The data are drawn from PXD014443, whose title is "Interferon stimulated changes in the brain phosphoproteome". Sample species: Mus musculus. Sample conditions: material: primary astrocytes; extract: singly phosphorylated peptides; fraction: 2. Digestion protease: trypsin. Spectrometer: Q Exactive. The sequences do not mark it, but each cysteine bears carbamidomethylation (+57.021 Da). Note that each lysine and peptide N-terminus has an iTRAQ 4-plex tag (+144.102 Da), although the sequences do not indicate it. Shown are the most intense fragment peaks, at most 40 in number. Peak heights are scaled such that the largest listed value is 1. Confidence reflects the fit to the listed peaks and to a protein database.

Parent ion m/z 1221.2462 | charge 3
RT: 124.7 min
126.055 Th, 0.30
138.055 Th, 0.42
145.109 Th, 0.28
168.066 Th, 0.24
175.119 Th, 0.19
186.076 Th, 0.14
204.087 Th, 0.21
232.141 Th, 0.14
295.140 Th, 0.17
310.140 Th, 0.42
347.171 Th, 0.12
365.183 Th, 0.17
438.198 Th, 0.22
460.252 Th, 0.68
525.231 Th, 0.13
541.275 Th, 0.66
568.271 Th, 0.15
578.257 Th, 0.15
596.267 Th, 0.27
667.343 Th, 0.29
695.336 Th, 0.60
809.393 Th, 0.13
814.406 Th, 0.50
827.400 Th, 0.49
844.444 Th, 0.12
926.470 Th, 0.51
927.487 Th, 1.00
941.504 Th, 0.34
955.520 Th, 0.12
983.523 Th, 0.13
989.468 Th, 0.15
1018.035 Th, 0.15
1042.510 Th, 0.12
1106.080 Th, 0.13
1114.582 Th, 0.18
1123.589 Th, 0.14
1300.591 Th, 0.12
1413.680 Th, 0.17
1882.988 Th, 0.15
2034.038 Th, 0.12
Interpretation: SPPDQSAVPNT(ph)PPST(ph)PVKLEEDLPQEPTSR
Chance of being right: 60%
Alternative assignments: SPPDQSAVPNT(ph)PPS(ph)TPVKLEEDLPQEPTSR, probability 30%
Measured neutral mass: 3660.717 Da
Peak labels for the first candidate:
126.055 Th, 0.30 [n/a]
138.055 Th, 0.42 [n/a]
145.109 Th, 0.28 [whole tag]
168.066 Th, 0.24 [n/a]
175.119 Th, 0.19 [y1]
186.076 Th, 0.14 [n/a]
204.087 Th, 0.21 [n/a]
232.141 Th, 0.14 [b1]
295.140 Th, 0.17 [n/a]
310.140 Th, 0.42 [internal-PPD]
347.171 Th, 0.12 [n/a]
365.183 Th, 0.17 [n/a]
438.198 Th, 0.22 [internal-PPDQ]
460.252 Th, 0.68 [y4]
525.231 Th, 0.13 [internal-PPDQS]
541.275 Th, 0.66 [b4]
568.271 Th, 0.15 [n/a]
578.257 Th, 0.15 [n/a]
596.267 Th, 0.27 [internal-PPDQSA]
667.343 Th, 0.29 [n/a]
695.336 Th, 0.60 [n/a]
809.393 Th, 0.13 [b7-18]
814.406 Th, 0.50 [y7]
827.400 Th, 0.49 [b7]
844.444 Th, 0.12 [n/a]
926.470 Th, 0.51 [b8]
927.487 Th, 1.00 [y8]
941.504 Th, 0.34 [y15^2]
955.520 Th, 0.12 [n/a]
983.523 Th, 0.13 [n/a]
989.468 Th, 0.15 [n/a]
1018.035 Th, 0.15 [n/a]
1042.510 Th, 0.12 [y9]
1106.080 Th, 0.13 [n/a]
1114.582 Th, 0.18 [n/a]
1123.589 Th, 0.14 [y19-98^2]
1300.591 Th, 0.12 [y11]
1413.680 Th, 0.17 [y12]
1882.988 Th, 0.15 [n/a]
2034.038 Th, 0.12 [n/a]